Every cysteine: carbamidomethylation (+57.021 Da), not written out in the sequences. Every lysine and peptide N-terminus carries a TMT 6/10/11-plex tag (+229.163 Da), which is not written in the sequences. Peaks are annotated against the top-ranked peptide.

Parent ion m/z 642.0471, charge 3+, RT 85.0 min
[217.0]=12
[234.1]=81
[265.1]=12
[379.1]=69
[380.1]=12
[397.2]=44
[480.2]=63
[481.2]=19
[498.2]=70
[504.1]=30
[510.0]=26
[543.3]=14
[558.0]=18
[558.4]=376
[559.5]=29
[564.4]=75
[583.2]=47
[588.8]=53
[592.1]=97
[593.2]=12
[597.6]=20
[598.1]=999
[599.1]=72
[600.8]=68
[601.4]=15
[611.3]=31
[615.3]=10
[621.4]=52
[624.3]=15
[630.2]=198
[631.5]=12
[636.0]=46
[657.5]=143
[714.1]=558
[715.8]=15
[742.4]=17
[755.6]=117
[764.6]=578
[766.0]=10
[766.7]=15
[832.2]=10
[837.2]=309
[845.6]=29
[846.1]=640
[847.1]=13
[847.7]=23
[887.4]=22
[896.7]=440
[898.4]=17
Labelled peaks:
234.1 y(2)
379.1 y(3)-H2O
380.1 y(3)-H2O+i
397.2 y(3)
480.2 y(4)-H2O
481.2 y(4)-H2O+i
498.2 y(4)
592.1 b(7)-H2O^2
600.8 b(7)^2
611.3 y(5)
657.5 b(8)^2
714.1 b(9)^2
755.6 b(3)-H2O or b(10)-H2O^2
764.6 b(10)^2
837.2 b(11)-H2O^2
846.1 b(11)^2
896.7 b(12)^2
Likeliest peptide: KVSQALDILTYTN - 0.99
Theoretical neutral mass: 1923.1083 Da; Precursor error: +5.8 ppm; Protein match: Large ribosomal subunit protein uL22 (rplV, P61177); Location: 28-40; Organism: Escherichia coli; Specificity: one end was not made by the enzyme; Residues whose order the peaks leave open: K1-D7

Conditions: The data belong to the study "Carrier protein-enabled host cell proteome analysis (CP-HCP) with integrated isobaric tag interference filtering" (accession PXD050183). Species sampled: Escherichia coli. Experimental condition: strain: DH5-alpha; material: cell lysate digest; medium: LB broth. The proteins had been digested by trypsin. Mass spectrometer Orbitrap Fusion, fragmentation CID. Fragment tolerance: 0.5 m/z.